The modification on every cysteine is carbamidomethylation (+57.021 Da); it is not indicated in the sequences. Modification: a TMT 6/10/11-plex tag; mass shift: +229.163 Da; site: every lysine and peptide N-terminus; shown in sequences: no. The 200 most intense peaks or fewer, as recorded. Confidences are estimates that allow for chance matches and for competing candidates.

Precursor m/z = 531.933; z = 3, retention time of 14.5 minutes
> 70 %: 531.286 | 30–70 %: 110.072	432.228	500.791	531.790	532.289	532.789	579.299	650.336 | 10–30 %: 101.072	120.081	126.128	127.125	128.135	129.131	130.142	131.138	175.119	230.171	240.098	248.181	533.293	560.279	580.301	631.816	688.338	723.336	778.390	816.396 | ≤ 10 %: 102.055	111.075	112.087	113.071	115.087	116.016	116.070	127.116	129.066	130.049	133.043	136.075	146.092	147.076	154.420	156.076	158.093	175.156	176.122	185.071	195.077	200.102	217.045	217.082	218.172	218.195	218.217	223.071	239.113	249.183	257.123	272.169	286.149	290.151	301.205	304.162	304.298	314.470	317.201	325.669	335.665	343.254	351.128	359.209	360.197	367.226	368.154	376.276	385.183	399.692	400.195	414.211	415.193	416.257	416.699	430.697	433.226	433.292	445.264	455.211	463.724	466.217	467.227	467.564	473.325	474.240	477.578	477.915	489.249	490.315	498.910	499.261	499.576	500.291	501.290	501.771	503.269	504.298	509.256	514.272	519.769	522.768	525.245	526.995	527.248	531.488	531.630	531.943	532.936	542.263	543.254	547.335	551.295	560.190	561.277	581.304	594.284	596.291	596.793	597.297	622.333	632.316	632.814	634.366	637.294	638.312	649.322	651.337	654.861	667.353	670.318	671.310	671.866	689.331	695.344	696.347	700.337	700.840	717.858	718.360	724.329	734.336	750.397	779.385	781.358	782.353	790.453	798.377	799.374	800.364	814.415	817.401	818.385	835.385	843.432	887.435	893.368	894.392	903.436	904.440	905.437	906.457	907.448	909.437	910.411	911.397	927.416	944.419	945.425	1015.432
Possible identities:
#1 SDFAQQQQQER | 0.99
Mods: only the fixed ones | Molecular formula: C63[13C]4H105N20[15N]O24 | Calculated mass: 1592.7746 Da | Intensity explained: 40% | Bonds covered: 9 of 10
Peaks accounted for: [(101.07, "Q immonium"), (102.06, "E immonium"), (112.09, "R-NH3 immonium"), (120.08, "F immonium"), (126.13, "reporter"), (127.13, "reporter"), (128.14, "reporter"), (129.13, "reporter"), (130.14, "reporter"), (131.14, "reporter"), (158.09, "y1-NH3"), (175.12, "y1"), (176.12, "y1 isotope"), (200.10, "int AQ"), (230.17, "cleaved tag"), (257.12, "int QQ"), (286.15, "y2-H2O"), (304.16, "y2"), (317.20, "b1"), (335.67, "y5-H2O^2+"), (385.18, "int QQQ"), (414.21, "y3-H2O"), (415.19, "y3-NH3"), (432.23, "b2"), (463.72, "y7-H2O^2+"), (542.26, "y4-H2O"), (543.25, "y4-NH3"), (560.28, "y4"), (561.28, "y4 isotope"), (579.30, "b3"), (580.30, "b3 isotope"), (581.30, "b3 2nd isotope"), (650.34, "b4"), (651.34, "b4 isotope"), (671.31, "y5-NH3"), (688.34, "y5"), (750.40, "a5"), (778.39, "b5"), (799.37, "y6-NH3"), (816.40, "y6"), (817.40, "y6 isotope"), (906.46, "b6")]

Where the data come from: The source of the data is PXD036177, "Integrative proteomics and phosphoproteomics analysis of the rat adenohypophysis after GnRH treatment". Biological source: Rattus norvegicus. Sample conditions: material: adenohypophysis; multiplexed conditions: negative control and GnRH (gonadorelin) treated. Proteins were digested with trypsin. Peptides were fragmented with HCD and the spectra were recorded on Q Exactive HF.